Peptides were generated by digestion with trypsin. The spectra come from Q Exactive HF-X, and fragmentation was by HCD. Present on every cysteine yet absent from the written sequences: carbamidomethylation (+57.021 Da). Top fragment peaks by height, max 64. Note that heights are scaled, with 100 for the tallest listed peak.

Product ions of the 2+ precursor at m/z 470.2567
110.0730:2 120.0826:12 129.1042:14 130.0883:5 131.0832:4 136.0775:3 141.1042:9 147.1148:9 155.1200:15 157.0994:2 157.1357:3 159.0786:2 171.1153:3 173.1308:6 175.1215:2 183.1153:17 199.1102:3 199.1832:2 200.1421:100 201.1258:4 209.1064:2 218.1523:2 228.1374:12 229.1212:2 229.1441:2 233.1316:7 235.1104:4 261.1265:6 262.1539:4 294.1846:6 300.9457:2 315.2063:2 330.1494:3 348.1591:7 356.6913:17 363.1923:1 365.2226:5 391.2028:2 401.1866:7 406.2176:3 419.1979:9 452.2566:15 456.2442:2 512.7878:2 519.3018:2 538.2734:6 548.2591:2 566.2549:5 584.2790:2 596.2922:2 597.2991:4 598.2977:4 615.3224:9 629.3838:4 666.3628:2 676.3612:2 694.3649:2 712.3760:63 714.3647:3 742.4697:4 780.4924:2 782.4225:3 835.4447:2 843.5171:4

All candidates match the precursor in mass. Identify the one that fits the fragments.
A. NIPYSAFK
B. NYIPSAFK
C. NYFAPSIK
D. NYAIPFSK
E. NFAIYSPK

A

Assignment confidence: 0.99
Peak annotations:
120.08 imm(F)
129.10 y1-18
130.09 y1-17
131.08 SA-28 internal
136.08 imm(Y)
147.11 y1
159.08 SA internal
200.14 a2
228.14 b2
233.13 PY-28 internal
261.13 PY internal
294.18 y2
330.15 PYS-18 internal
348.16 PYS internal
356.69 y6^2
365.22 y3
419.20 PYSA internal
452.26 y4
598.30 y5-17
615.32 y5
694.36 y6-18
712.38 y6